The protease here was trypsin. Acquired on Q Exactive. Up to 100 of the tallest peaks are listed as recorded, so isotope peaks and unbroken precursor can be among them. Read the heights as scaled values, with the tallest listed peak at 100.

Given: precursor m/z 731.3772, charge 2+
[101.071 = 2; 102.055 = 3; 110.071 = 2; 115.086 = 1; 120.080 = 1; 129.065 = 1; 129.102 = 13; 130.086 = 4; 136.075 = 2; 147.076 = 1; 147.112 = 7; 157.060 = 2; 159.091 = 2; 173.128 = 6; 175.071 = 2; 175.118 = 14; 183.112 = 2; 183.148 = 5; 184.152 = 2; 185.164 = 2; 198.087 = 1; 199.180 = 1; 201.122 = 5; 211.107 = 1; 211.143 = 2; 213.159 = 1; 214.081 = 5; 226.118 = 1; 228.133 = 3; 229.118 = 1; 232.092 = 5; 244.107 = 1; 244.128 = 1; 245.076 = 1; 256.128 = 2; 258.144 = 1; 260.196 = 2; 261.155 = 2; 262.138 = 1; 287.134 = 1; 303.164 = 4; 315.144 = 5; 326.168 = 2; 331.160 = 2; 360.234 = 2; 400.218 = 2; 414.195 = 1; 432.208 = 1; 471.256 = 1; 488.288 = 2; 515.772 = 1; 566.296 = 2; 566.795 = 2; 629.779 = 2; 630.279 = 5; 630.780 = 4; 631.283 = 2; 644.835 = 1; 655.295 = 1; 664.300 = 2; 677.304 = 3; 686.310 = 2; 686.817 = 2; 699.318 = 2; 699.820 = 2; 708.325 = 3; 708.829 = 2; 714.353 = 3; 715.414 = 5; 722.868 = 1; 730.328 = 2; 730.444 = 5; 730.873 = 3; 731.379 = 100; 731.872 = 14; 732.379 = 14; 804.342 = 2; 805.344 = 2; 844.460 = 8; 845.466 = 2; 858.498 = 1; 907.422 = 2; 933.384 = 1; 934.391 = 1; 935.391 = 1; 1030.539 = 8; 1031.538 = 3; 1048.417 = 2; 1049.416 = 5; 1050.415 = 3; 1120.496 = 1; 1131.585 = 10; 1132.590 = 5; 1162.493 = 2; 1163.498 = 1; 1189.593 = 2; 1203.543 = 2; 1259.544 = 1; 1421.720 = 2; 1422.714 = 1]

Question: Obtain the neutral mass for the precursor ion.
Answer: That works out to 1460.740 Da: (m/z − 1.00728) × 2.

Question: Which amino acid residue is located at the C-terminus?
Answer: Arginine, i.e. R.

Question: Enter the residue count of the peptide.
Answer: The peptide has 13 residues.

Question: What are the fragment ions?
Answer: 101.071 (immonium Q); 102.055 (immonium E); 147.076 (a2); 157.060 (b2-H2O); 159.091 (immonium W); 175.071 (b2); 175.118 (y1); 214.081 (b3-H2O); 226.118 (internal SGV-H2O); 232.092 (b3); 244.128 (internal SGV); 258.144 (internal GVT); 303.164 (a4); 331.160 (b4); 360.234 (y3); 414.195 (b5-H2O); 432.208 (b5); 488.288 (y4); 515.772 (y8++); 566.296 (y9++); 566.795 (y9++ isotope); 715.414 (y6); 844.460 (y7); 845.466 (y7 isotope); 1030.539 (y8); 1031.538 (y8 isotope); 1131.585 (y9); 1132.590 (y9 isotope)

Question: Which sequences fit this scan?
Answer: SSGVTWENLQGKR [very strong]

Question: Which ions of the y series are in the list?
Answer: y1, y3, y4, y6, y7, y8 and y9.